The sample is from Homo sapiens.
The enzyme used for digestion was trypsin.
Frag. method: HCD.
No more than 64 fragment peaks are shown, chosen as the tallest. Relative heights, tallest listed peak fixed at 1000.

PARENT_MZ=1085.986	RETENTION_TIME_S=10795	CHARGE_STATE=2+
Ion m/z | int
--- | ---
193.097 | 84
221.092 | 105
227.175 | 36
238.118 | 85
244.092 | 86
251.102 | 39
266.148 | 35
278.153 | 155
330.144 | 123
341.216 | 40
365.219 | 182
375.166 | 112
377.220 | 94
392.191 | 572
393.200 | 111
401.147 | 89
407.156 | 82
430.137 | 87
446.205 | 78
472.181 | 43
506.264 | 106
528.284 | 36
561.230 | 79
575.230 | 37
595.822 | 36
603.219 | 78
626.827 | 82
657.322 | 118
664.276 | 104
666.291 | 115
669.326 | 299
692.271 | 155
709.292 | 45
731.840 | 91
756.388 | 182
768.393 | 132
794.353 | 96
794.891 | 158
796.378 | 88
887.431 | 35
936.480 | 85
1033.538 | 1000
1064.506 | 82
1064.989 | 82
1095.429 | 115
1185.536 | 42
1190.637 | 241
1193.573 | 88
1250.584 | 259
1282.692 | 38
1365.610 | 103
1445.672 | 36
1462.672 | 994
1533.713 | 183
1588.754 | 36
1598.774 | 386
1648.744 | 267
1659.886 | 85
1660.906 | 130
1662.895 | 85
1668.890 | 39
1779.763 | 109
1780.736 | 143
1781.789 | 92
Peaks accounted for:
m/z 278.153: y2 +MK
m/z 377.220: y3 +V
m/z 506.264: y4 +E
m/z 669.326: y5 +Y
m/z 768.393: y6 +V
m/z 936.480: y8 +PA
m/z 1033.538: y9 +P
m/z 1193.573: y10 +C[Carbamidomethyl]
m/z 1250.584: y11 +G
m/z 1365.610: y12 +D
m/z 1462.672: y13 +P
m/z 731.840: y13++
m/z 1533.713: y14 +A
m/z 1648.744: y15 +D
m/z 1779.763: y16 +M
m/z 392.191: b3 +[Carbamyl]-GYK
m/z 709.292: b6 +MDA
m/z 375.166: b3-NH3
m/z 692.271: b6-NH3
m/z 266.148: PPA internal
m/z 365.219: PPAV internal
m/z 430.137: PDGC[Carbamidomethyl] internal
m/z 446.205: KMDA internal
m/z 657.322: PPAVYE internal
Assignment: [Carbamyl]-GYKMDAPDGC[Carbamidomethyl]PPAVYEVMK (confidence 75%); or GYK[Carbamyl]MDAPDGC[Carbamidomethyl]PPAVYEVMK (confidence 25%)
Protein's organism: Homo sapiens
Precursor neutral mass: 2169.957 Da